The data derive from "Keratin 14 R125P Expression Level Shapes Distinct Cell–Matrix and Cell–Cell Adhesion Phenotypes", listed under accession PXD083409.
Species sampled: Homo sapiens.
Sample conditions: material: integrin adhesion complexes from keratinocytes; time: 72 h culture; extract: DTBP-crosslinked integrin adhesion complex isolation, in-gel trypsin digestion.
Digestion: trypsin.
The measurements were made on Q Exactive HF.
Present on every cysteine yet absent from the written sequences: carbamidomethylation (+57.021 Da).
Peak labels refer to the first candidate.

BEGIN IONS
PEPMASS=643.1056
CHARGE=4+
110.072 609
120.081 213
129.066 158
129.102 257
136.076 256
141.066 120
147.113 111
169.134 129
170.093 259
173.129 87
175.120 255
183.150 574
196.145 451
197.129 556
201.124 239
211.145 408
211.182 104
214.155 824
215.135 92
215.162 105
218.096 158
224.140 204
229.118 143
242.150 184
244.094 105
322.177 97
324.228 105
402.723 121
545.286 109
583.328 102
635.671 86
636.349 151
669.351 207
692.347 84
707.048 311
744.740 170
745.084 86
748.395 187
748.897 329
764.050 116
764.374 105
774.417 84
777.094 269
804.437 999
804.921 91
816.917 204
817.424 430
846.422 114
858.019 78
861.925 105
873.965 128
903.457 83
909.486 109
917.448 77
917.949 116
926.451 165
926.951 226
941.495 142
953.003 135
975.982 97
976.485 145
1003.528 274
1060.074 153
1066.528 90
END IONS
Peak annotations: y1 +R (175.120), y6 (636.349), y8 +PA (804.437), y8++ (402.723), y9 +H (941.495), y14++ (748.395), y15++ +H (816.917), b2 +QL (242.150), b2-H2O (224.140), b3-NH3 (322.177), a2 (214.155), int LPL (324.228), H immonium (110.072), F immonium (120.081), y14++ M+1 (748.897)
Best match: QLPLLTSALHGLQQQHPAFSGVAR (confidence 90%)
Chemical formula: C115H185N35O32 | Error: +0.3 ppm | Cleavages seen: 7 of 23 | Source protein: Nucleolar protein 6 (NOL6, Q9H6R4) | Protein positions: 833-856 | Protein's organism: Homo sapiens | Order taken from the database: Q1-L2, P3-L9, G11-Q15, P17-A18, F19-A23